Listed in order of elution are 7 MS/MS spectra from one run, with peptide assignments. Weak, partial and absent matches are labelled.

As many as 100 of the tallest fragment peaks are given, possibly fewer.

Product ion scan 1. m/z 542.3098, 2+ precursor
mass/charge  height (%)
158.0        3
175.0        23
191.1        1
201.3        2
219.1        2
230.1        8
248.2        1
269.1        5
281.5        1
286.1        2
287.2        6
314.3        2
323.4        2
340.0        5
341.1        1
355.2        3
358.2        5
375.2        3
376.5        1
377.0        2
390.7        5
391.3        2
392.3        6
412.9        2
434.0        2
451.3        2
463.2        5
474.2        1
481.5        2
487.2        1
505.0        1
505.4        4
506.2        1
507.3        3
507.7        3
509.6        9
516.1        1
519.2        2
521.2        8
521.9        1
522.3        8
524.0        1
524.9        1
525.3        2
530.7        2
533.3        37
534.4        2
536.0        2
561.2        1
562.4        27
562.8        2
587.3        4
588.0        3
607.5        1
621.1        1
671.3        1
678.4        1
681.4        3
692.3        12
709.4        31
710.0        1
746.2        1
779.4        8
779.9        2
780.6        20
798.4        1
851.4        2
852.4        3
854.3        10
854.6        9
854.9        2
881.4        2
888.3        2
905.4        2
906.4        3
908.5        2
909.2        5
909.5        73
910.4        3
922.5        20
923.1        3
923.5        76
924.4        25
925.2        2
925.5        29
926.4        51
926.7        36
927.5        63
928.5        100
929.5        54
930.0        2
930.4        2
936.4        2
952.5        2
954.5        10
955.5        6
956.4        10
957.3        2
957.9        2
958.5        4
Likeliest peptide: (+304.21)-SAVFAER
Est. probability: 0.99
Mods: a TMTpro tag on the N-terminus
Intensity explained: 28%
Cleavages seen: 6 of 6
Ions assigned: 175.0 = y1, 375.2 = y3, 522.3 = y4, 692.3 = y6, 392.3 = b1, 463.2 = b2, 562.4 = b3, 709.4 = b4, 780.6 = b5, 909.5 = b6, 158.0 = y1-17, 287.2 = y2-17, 358.2 = y3-17, 681.4 = a4, 533.3 = precursor-18(2+), 910.4 = b6+i

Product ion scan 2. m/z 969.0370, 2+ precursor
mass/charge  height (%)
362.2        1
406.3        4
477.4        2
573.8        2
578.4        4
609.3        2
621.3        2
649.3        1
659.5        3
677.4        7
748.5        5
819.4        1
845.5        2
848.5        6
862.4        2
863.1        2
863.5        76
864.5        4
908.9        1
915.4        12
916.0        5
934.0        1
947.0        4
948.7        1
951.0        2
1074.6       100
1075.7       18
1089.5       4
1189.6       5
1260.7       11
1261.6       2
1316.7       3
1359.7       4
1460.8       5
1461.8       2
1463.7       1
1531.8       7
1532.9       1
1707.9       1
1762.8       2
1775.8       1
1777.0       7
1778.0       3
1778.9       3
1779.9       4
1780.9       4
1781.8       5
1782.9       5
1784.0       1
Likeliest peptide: (+304.21)-TATVADPEGAVFTVVR
Est. probability: 0.99
Mods: a TMTpro tag on the N-terminus
Intensity explained: 77%
Cleavages seen: 9 of 15
Ions assigned: 621.3 = y5, 848.5 = y8, 1074.6 = y10, 1260.7 = y12, 1359.7 = y13, 1460.8 = y14, 1531.8 = y15, 406.3 = b1, 477.4 = b2, 578.4 = b3, 677.4 = b4, 748.5 = b5, 863.5 = b6, 1089.5 = b8, 1316.7 = b11, 1463.7 = b12, 659.5 = b4-18, 845.5 = b6-18, 864.5 = b6+i, 1075.7 = y10+i, 1261.6 = y12+i, 1461.8 = y14+i, 1532.9 = y15+i

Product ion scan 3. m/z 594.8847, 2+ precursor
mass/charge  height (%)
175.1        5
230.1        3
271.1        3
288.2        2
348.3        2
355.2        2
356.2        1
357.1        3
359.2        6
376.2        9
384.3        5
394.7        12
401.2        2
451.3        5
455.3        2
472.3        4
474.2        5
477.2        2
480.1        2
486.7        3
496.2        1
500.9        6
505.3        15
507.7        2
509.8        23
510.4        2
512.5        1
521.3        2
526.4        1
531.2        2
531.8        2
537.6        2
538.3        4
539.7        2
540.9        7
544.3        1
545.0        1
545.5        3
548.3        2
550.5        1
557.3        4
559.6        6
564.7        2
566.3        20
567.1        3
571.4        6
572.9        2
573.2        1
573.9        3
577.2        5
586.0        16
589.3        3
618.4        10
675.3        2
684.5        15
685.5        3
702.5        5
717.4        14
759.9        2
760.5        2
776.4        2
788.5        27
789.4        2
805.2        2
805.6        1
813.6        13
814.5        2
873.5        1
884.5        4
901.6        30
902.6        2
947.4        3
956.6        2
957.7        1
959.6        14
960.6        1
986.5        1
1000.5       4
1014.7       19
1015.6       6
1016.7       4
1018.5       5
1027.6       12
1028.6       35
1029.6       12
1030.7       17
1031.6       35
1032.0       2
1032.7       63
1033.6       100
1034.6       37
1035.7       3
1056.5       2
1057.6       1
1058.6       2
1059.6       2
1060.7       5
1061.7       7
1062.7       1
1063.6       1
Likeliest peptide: (+304.21)-AEIVALLR
Est. probability: 0.99
Mods: a TMTpro tag on the N-terminus
Intensity explained: 28%
Cleavages seen: 7 of 7
Ions assigned: 175.1 = y1, 401.2 = y3, 472.3 = y4, 571.4 = y5, 684.5 = y6, 813.6 = y7, 376.2 = b1, 505.3 = b2, 618.4 = b3, 717.4 = b4, 788.5 = b5, 901.6 = b6, 1014.7 = b7, 271.1 = y2-17, 384.3 = y3-17, 760.5 = a5, 586.0 = precursor-18(2+), 685.5 = y6+i, 789.4 = b5+i, 814.5 = y7+i, 902.6 = b6+i, 1015.6 = b7+i

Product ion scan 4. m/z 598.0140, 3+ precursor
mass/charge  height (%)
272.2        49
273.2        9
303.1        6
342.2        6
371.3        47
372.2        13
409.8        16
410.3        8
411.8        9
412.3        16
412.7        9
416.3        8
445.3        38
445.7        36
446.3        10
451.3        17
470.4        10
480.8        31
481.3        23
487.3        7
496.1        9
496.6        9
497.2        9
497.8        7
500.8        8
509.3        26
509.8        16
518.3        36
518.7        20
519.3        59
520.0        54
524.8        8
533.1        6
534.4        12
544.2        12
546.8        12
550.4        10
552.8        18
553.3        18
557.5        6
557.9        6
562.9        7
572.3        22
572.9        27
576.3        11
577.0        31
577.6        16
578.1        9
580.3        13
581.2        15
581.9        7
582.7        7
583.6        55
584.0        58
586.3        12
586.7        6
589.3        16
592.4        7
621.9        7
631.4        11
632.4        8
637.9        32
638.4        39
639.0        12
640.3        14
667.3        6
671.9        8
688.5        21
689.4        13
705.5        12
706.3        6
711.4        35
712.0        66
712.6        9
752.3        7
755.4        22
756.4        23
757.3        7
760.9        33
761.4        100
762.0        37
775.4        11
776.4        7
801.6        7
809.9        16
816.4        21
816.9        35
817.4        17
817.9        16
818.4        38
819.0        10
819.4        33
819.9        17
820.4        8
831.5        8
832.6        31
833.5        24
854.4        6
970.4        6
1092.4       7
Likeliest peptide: (+304.21)-AVTEIAAGSGLFVPR
Est. probability: 0.90
Mods: a TMTpro tag on the N-terminus
Intensity explained: 31%
Cleavages seen: 11 of 14
Ions assigned: 272.2 = y2, 371.3 = y3, 518.3 = y4, 631.4 = y5, 688.5 = y6, 775.4 = y7, 832.6 = y8, 576.3 = b3, 705.5 = b4, 818.4 = b5, 480.8 = b7(2+), 509.3 = b8(2+), 552.8 = b9(2+), 581.2 = b10(2+), 637.9 = b11(2+), 711.4 = b12(2+), 761.4 = b13(2+), 809.9 = b14(2+), 572.3 = b10-18(2+), 372.2 = y3+i, 706.3 = b4+i, 776.4 = y7+i

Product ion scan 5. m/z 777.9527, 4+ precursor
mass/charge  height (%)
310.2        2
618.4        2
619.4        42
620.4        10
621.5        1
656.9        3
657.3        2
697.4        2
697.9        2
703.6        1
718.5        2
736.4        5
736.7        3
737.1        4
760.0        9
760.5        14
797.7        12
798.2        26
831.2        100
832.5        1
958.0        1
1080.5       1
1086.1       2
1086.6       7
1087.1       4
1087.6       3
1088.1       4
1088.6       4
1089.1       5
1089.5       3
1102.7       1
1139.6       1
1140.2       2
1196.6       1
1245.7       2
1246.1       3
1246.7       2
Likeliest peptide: (+304.21)-EFLWK(+304.21)PENPEASAVALVPAK(+304.21)
Est. probability: 0.60
Ions assigned: 619.4 = y3, 656.9 = b5(2+), 1246.1 = b17(2+), 831.2 = y5 or b17(3+), 620.4 = y3+i

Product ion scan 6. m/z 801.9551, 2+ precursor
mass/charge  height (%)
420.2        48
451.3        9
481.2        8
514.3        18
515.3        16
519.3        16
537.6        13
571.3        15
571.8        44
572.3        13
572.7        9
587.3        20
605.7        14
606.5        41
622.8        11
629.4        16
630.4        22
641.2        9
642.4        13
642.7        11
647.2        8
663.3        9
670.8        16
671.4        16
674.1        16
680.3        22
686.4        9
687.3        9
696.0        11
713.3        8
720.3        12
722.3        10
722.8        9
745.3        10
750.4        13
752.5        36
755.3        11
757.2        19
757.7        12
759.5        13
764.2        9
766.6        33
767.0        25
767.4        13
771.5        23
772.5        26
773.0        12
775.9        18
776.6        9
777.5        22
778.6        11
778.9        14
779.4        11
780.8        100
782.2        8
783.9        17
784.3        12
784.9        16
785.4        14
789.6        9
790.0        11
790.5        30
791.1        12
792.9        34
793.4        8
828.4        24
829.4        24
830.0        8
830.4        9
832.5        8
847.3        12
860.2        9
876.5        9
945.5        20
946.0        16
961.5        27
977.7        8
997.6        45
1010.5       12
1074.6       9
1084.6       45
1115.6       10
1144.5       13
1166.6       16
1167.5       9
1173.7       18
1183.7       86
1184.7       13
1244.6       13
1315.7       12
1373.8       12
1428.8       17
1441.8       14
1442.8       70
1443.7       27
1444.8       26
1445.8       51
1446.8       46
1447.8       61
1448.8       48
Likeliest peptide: (+304.21)-DVSPEELVAALR
Est. probability: 0.99
Mods: a TMTpro tag on the N-terminus
Intensity explained: 24%
Cleavages seen: 10 of 11
Ions assigned: 642.4 = y6, 771.5 = y7, 997.6 = y9, 1084.6 = y10, 1183.7 = y11, 420.2 = b1, 519.3 = b2, 606.5 = b3, 832.5 = b5, 961.5 = b6, 1074.6 = b7, 1173.7 = b8, 1244.6 = b9, 1315.7 = b10, 1428.8 = b11, 792.9 = precursor-18(2+), 1184.7 = y11+i

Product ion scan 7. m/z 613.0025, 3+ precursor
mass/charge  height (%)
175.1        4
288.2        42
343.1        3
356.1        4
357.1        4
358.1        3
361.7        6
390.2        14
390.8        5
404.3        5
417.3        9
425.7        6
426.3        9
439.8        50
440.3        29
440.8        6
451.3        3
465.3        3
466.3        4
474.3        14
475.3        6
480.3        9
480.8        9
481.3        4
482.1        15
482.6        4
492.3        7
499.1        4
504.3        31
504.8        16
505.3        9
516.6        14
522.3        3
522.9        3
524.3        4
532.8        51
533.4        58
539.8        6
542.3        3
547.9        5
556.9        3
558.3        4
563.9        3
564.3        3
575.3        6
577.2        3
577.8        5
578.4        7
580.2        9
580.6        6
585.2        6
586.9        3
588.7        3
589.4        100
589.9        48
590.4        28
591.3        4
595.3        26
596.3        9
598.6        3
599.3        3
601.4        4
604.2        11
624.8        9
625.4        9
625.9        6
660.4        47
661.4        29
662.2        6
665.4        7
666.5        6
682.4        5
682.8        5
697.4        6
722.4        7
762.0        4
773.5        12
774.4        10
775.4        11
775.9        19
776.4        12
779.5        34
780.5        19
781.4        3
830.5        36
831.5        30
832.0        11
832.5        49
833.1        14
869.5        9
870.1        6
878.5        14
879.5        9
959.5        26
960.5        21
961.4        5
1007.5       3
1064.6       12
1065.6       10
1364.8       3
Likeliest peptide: (+304.21)-VGGFGGVEGLADWLR
Est. probability: 0.99
Mods: a TMTpro tag on the N-terminus
Intensity explained: 46%
Cleavages seen: 12 of 14
Ions assigned: 175.1 = y1, 288.2 = y2, 474.3 = y3, 589.4 = y4, 660.4 = y5, 773.5 = y6, 830.5 = y7, 959.5 = y8, 480.3 = y8(2+), 558.3 = y10(2+), 586.9 = y11(2+), 404.3 = b1, 665.4 = b4, 722.4 = b5, 779.5 = b6, 390.2 = b6(2+), 878.5 = b7, 439.8 = b7(2+), 1007.5 = b8, 504.3 = b8(2+), 1064.6 = b9, 532.8 = b9(2+), 624.8 = b11(2+), 682.4 = b12(2+), 775.9 = b13(2+), 832.0 = b14(2+), 780.5 = b6+i, 879.5 = b7+i

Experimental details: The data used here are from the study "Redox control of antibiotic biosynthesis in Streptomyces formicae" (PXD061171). Derived from Streptomyces formicae. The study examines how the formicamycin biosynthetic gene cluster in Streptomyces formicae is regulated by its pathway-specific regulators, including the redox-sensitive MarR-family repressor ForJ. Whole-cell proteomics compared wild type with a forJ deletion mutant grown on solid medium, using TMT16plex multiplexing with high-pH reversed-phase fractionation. The sample: material: whole-cell biomass; medium: SFM agar; time: 5 days growth. The protein sample was treated with trypsin for digestion. Peptides were fragmented with CID and the spectra were recorded on Orbitrap Eclipse. MS2 resolution: low (0.5 m/z tolerance).